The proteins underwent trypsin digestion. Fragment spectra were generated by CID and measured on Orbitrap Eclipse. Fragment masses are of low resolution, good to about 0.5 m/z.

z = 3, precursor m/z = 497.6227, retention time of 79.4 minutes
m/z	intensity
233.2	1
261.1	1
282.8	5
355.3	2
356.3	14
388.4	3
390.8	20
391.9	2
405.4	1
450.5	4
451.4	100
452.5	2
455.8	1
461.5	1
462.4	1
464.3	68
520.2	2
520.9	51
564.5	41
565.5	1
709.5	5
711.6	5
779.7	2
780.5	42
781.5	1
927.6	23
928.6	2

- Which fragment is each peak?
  {"y2^2": 282.8, "y3^2": 356.3, "b5^2": 390.8, "y1": 451.4, "y1 iso1": 452.5, "b6^2": 464.3, "b7^2": 520.9, "y2": 564.5, "y2 iso1": 565.5, "b4": 709.5, "y3": 711.6, "b5": 780.5, "b5 iso1": 781.5, "b6": 927.6, "b6 iso1": 928.6}

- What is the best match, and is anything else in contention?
  1) (tmtpro)-GTDMAFLK(tmtpro) - 0.90
2) (tmtpro)-QMESFLK(tmtpro) - 0.05
More than one sequence is compatible with the scan.